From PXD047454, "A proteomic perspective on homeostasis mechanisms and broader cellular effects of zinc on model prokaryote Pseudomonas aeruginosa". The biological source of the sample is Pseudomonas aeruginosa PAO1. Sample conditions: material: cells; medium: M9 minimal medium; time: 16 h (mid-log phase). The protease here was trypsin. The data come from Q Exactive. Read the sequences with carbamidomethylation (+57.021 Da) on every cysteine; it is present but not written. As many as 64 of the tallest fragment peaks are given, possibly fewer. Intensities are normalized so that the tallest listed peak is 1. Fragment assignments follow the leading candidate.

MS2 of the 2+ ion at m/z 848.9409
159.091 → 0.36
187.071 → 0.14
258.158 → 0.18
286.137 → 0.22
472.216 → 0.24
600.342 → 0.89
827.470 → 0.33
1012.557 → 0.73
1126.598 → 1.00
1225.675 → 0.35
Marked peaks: 600.34 is y5 | 827.47 is y7 | 1012.56 is y9 | 1126.60 is y10 | 1225.68 is y11 | 187.07 is b2 | 286.14 is b3 | 472.22 is b4 | 159.09 is imm(W)
Leading candidate: GEVWVNGQNLPQLSR
Assignment confidence: high
Formula: C74H117N23O23 | Calculated mass: 1695.8693 Da | Precursor mass error: -1.2 ppm | Matched intensity: 96% | Bonds covered: 7 of 14 | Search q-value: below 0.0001 | Neutral mass: 1695.867 Da